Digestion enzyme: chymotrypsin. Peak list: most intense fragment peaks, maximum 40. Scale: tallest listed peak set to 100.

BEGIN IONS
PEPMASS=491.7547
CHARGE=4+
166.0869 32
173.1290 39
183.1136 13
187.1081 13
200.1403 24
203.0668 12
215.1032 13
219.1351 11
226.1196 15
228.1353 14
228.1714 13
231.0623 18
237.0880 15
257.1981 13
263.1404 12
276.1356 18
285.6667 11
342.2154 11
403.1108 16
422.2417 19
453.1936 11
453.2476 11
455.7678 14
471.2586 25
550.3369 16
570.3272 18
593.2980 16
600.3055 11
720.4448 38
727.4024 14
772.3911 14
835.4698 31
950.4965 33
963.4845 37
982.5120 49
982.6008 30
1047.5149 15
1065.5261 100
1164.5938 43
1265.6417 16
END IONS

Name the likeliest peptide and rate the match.
VKNLDETVDDDGLKKQF (prob. 99%)

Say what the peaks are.
y1 +F (166.09) | y3 +KQ (422.24) | y4 +K (550.34) | y6 +GL (720.44) | y7 +D (835.47) | y8 +D (950.50) | y9 +D (1065.53) | y10 +V (1164.59) | y11 +T (1265.64) | b2 +VK (228.17) | b3 +N (342.22) | b5 +LD (570.33) | b5^2+ (285.67) | y2-H2O (276.14) | y9-H2O (1047.51) | precursor^2+ (982.51) | int. VD-CO (187.11) | int. NL-CO (200.14) | int. DD-CO (203.07) | int. VD (215.10) | int. NL (228.14) | int. DD (231.06) | int. KK (257.20) | int. DDDG (403.11) | int. KNLD (471.26)

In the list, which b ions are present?
b2, b3 and b5.

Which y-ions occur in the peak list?
y1, y3, y4, y6, y7, y8, y9, y10 and y11.

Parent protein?
Polyadenylate-binding protein (Q17350), residues 321 to 337; it is shared, with other genes numbering 1.